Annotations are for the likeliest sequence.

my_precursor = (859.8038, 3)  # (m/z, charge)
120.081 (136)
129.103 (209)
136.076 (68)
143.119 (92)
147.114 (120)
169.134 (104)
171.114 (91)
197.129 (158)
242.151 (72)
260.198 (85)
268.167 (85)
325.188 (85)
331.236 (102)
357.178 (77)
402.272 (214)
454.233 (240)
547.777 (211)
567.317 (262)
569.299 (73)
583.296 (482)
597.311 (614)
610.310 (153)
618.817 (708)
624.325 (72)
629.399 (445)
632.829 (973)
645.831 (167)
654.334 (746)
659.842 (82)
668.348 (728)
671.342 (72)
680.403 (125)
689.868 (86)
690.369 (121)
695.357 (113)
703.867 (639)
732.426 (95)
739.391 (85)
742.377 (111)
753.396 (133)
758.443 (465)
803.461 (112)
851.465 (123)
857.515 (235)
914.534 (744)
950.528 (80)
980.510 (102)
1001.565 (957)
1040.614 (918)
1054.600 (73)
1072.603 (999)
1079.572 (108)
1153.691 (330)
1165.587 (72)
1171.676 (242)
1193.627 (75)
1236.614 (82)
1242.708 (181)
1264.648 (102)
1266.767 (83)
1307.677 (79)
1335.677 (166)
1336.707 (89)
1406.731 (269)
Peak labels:
immonium F	120.081
y1-H2O	129.103
int. VA-CO	143.119
y1	147.114
a2	169.134
int. VA	171.114
b2	197.129
int. AAV	242.151
y2	260.198
y3	331.236
int. VEGA	357.178
y4	402.272
b10²⁺	597.311
y7	629.399
b11²⁺	632.829
b12-NH3²⁺	659.842
b12²⁺	668.348
b13-NH3²⁺	695.357
b13²⁺	703.867
b6	732.426
b14²⁺	753.396
y8	758.443
b7	803.461
y9	857.515
y10	914.534
b8	950.528
y11	1001.565
y12-H2O	1054.600
y12	1072.603
b9	1079.572
y13	1171.676
b10	1193.627
y14	1242.708
b11	1264.648
b12	1335.677
b13	1406.731
Leading candidate: VPWIHVAFENAAAVASGVEGAVAALK
Assignment confidence: firm
Alternatives: -
Modifications: none | Theoretical neutral mass: 2576.3751 Da | Precursor error: +5.6 ppm | Cleavages seen: 19 of 25 | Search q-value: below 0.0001 | Protein match: Pyruvate oxidoreductase (Synthase) subunit beta (porB, Q6LX48) | Protein's organism: Methanococcus maripaludis | Precursor neutral mass: 2576.390 Da | Residues the ladder does not order: V1-P2, W3-V6, G20-V22
Apparently also in the isolation window: PLNEIIPVIENLISR/2 at m/z 860.51, with b3 325.188, b4 454.233, b5 567.317, b6 680.403, y9 1040.614, y10 1153.691

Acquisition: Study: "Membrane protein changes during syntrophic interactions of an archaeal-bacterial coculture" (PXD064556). Species listed for the study: Nitratidesulfovibrio vulgaris str. Hildenborough and Methanococcus maripaludis S2. Recorded for this sample: treatment: monoculture; material: whole cells; medium: CCMA medium, anaerobic, 37 °C; time: stationary phase. Cleavage enzyme: trypsin. Acquisition details: instrument Orbitrap Exploris 480, fragmentation HCD.